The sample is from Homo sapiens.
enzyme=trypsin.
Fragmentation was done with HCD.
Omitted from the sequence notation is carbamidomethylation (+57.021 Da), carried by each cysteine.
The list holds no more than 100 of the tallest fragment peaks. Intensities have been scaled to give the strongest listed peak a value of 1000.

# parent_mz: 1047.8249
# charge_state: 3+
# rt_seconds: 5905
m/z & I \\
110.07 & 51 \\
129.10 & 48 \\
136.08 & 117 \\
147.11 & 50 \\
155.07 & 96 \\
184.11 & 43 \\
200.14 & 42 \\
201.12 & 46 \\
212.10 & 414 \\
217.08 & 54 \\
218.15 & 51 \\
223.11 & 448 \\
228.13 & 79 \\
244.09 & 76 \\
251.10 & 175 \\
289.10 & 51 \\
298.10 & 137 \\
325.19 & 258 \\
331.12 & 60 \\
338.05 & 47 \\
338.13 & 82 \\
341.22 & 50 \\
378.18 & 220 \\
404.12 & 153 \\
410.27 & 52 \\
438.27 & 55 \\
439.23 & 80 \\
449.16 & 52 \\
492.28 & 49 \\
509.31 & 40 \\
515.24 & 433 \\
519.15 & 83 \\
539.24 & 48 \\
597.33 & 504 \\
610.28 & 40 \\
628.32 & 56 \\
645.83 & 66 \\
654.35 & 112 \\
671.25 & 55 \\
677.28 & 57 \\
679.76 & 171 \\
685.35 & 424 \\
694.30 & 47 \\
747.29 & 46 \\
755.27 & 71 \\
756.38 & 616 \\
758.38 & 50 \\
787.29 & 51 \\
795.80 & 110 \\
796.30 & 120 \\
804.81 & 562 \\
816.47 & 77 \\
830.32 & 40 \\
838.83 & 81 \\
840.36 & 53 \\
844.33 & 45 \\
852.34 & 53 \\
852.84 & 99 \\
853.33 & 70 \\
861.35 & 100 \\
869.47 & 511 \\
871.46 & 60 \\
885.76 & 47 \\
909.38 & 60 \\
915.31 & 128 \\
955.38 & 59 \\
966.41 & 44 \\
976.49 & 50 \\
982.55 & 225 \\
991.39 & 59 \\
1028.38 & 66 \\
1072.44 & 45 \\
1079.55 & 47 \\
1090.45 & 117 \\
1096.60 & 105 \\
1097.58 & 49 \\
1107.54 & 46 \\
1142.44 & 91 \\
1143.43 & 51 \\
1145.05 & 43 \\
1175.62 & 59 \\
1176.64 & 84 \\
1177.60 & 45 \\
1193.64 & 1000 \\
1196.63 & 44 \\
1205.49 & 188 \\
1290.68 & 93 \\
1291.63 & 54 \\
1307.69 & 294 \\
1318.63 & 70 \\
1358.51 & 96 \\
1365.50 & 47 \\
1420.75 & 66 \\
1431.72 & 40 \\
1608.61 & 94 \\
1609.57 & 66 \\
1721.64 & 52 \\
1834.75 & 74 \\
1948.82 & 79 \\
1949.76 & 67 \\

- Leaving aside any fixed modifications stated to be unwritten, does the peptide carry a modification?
  No modifications to list.

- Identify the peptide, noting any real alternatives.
    SYSENLCHVDCQDLLNPNLLAGIHCAK [99%]

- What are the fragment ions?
  immonium H = 110.07, y1-H2O = 129.10, immonium Y = 136.08, y1 = 147.11, int(NP-CO) = 184.11, y2-H2O = 200.14, y2-NH3 = 201.12, int(NP) = 212.10, int(SE) = 217.08, y2 = 218.15, a2 = 223.11, int(NL) = 228.13, int(EN) = 244.09, b2 = 251.10, int(CQ) = 289.10, int(CH) = 298.10, int(LNP) = 325.19, int(SEN) = 331.12, b3 = 338.13, int(LLN) = 341.22, y3 = 378.18, int(DCQ) = 404.12, int(LLNP) = 438.27, int(LNPN) = 439.23, b4-H2O = 449.16, int(PNLLA) = 509.31, y4 = 515.24, int(DCQD) = 519.15, y11 2+ = 597.33, y5 = 628.32, y12-NH3 2+ = 645.83, y12 2+ = 654.35, b6-NH3 = 677.28, y6 = 685.35, b6 = 694.30, b12 2+ = 747.29, y7 = 756.38, b13-H2O 2+ = 795.80, b13-H2O 2+ isotope = 796.30, b13 2+ = 804.81, b14-H2O 2+ = 852.34, b14-NH3 2+ = 852.84, b14 2+ = 861.35, y8 = 869.47, b15-NH3 2+ = 909.38, y9 = 982.55, b8 = 991.39, b9-H2O = 1072.44, b9 = 1090.45, y11 = 1193.64, b10 = 1205.49, y12 = 1307.69, b13 = 1608.61, b16 = 1948.82

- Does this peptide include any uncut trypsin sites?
  No site was missed.

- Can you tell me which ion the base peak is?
  The m/z 1193.64 peak is y11, meaning the last 11 residues (PNLLAGIHCAK), charge 1+.

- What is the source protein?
  Lysozyme-like protein 6 (LYZL6, O75951), residues 88 to 114.

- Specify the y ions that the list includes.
  y1, y2, y3, y4, y5, y6, y7, y8, y9, y11 and y12.